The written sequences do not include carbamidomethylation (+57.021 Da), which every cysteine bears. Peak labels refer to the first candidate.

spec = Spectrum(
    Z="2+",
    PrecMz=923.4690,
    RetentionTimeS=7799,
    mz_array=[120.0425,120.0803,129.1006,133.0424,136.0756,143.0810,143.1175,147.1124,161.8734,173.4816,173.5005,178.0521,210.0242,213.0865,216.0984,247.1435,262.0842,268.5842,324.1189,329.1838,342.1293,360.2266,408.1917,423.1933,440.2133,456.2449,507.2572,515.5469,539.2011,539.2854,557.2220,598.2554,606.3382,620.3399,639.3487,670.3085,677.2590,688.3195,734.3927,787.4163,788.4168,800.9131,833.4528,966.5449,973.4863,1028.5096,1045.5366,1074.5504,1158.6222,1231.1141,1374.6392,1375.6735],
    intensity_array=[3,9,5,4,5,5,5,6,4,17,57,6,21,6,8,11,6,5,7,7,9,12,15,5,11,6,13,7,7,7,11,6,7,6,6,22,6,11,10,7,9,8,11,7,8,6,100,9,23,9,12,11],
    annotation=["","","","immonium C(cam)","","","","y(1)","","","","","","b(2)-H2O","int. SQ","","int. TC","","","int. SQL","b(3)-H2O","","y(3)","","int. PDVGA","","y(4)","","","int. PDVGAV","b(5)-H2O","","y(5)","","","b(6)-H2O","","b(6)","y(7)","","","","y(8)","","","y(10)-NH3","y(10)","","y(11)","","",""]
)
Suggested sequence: ETESQLLPDVGAVVTCK (0.99)
Molecular formula: C78H132N20O29S
Error: +2.4 ppm
Matched intensity: 49%
From protein: Exosome complex component CSL4 (Exosc1, Q9DAA6)
Taxon: Mus musculus
Measured neutral mass: 1844.923 Da
Order taken from the database: E1-L6, P8-D9, G11-A12, T15-C16

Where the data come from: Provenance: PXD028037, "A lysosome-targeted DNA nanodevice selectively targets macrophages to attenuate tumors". Taxonomy: Mus musculus. The proteins underwent trypsin digestion. Tandem mass spectra were obtained on Orbitrap Fusion Lumos by means of HCD fragmentation.